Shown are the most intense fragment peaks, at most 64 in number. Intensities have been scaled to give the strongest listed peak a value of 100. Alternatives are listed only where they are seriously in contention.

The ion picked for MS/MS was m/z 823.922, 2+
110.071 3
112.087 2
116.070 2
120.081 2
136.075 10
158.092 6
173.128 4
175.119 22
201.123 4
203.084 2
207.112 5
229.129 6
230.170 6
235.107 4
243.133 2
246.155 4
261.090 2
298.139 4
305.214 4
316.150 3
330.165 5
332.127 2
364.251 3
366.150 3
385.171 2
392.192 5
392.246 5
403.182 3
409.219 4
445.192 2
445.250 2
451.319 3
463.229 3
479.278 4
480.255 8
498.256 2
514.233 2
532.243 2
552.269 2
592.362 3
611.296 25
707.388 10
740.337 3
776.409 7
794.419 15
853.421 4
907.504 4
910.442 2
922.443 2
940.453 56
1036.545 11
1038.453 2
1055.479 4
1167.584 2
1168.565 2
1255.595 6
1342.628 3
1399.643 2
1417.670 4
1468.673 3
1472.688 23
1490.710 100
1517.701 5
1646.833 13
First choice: [TMTpro]-SSLDSIEMAYAR (firm, 99%)
Theoretical neutral mass: 1645.8306 Da
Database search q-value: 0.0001
Protein match: Nuclear pore complex protein Nup93 (Nup93, Q8BJ71)
Organism: Mus musculus
Annotation: 112.087 imm. R-NH3 | 136.075 imm. Y | 158.092 y1-NH3 | 173.128 internal SL-CO | 175.119 y1 | 201.123 internal SL | 203.084 internal MA | 207.112 internal AY-CO | 229.129 y2-NH3 | 235.107 internal AY | 243.133 internal IE | 246.155 y2 | 261.090 internal EM | 298.139 internal SLD-H2O | 305.214 whole tag | 316.150 internal SLD | 330.165 internal SIE | 332.127 internal EMA | 364.251 a1 | 366.150 internal MAY | 392.192 y3-NH3 | 392.246 b1 | 403.182 internal SLDS | 409.219 y3 | 445.192 internal DSIE | 463.229 y4-NH3 | 479.278 b2 | 480.255 y4 | 592.362 b3 | 611.296 y5 | 707.388 b4 | 740.337 y6 | 776.409 b5-H2O | 794.419 b5 | 853.421 y7 | 907.504 b6 | 922.443 y8-H2O | 940.453 y8 | 1036.545 b7 | 1038.453 y9-NH3 | 1055.479 y9 | 1167.584 b8 | 1168.565 y10 | 1255.595 y11 | 1646.833 parent

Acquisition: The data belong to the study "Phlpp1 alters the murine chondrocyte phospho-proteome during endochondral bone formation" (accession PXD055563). The sample analysed here came from Mus musculus. Conditions of this sample: material: chondrocytes; extract: total protein (unenriched); fraction: 10. The proteins had been digested by trypsin. For these measurements the instrument was Orbitrap Fusion Lumos.